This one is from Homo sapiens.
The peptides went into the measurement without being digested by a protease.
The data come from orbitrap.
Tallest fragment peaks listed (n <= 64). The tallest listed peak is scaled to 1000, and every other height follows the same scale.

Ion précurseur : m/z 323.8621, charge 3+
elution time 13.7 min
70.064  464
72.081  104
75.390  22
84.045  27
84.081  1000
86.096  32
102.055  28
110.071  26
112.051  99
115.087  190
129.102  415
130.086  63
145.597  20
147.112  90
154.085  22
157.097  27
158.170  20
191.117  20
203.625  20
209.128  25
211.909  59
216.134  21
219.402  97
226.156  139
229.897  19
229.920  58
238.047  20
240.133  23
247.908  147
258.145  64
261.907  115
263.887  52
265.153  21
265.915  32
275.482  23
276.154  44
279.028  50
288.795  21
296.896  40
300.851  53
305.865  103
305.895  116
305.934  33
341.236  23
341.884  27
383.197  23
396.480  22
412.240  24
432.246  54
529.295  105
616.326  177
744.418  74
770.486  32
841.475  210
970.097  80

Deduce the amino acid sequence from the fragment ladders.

The neutral mass calculated from the precursor m/z 323.8621 and charge 3+ is 968.564 Da.

Take water plus a proton (19.018) as the start and read the y series from the C-terminus:
y1 147.112: +128.094 = K
y2 276.154: +129.042 = E
y? 432.246: +156.092 = maybe R, or G + V; order not shown
y? 529.295: +97.049 = P
y? 616.326: +87.031 = S
y? 744.418: +128.092 = K
y? 841.475: +97.057 = P
The gap from the last y ion to the whole peptide (MH+) is 128.10, which corresponds to K

Putting the steps together: KPKSP{156.092}EK. This is not a full sequence.

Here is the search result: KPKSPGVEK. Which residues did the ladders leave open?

Gap 156.092 -> GV (156.090)
Whole peptide: calculated 968.565 Da, measured 968.564.

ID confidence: almost certain, 99%
Peaks accounted for: 84.081 imm(K-NH3); 70.064 imm(P); 129.102 y(1)-H2O+; 841.475 y(8)+; 616.326 y(6)+; 226.156 b(2)+; 529.295 y(5)+; 72.081 imm(V); 147.112 y(1)+; 744.418 y(7)+; 258.145 y(2)-H2O+; 130.086 y(1)-NH3+; 432.246 y(4)+; 276.154 y(2)+; 102.055 imm(E); 84.045 imm(E-H2O); 209.128 b(2)-NH3+; 412.240 b(8)++; 265.153 y(5)++